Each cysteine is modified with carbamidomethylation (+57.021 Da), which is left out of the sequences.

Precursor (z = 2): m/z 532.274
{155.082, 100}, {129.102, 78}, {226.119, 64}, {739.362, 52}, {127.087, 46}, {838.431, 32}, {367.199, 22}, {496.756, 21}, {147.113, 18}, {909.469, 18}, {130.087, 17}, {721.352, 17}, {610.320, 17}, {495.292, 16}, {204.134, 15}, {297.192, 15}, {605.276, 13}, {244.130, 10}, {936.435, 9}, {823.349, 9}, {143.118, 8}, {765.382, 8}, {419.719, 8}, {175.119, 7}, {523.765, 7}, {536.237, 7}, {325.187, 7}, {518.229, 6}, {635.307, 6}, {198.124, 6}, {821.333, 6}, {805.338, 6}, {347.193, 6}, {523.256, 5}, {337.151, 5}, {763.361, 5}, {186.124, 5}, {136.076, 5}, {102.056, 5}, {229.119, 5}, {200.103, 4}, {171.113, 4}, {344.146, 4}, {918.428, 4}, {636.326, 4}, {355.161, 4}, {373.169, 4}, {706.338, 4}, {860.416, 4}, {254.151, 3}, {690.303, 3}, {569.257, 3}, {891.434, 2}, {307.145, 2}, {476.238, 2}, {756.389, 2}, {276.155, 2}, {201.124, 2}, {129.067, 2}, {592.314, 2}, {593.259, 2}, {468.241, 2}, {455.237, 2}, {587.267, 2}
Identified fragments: y1 at 147.113, y2 at 204.134, y3 at 367.199, y4 at 495.292, y5 at 610.320, y6 at 739.362, y7 at 838.431, y7++ at 419.719, y8 at 909.469, y8++ at 455.237, b2 at 155.082, b3 at 226.119, b4 at 325.187, b6 at 569.257, b8 at 860.416, y1-H2O at 129.102, y1-NH3 at 130.087, y2-H2O at 186.124, y5-H2O at 592.314, y6-H2O at 721.352, a2 at 127.087, a3 at 198.124, a4 at 297.192, precursor-NH3++ at 523.765, internal GA at 129.067, internal AV-CO at 143.118, internal AV at 171.113, internal VE-CO at 201.124, internal VE at 229.119, internal DK at 244.130, internal VED at 344.146, internal EDKY at 536.237, imm(E) at 102.056, imm(Y) at 136.076
Peptide call: [Delta:H(2)C(2)]-AGAVEDKYGK 0.70
Neutral mass: 1062.533 Da

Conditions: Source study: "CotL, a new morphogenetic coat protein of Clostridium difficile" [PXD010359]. Source organism: Clostridioides difficile 630. Sample details: strain: 630; material: spores; extract: total spore proteins, urea 8 M. Protease used: trypsin. Mass spectrometer: Q Exactive HF. Fragmentation method: HCD.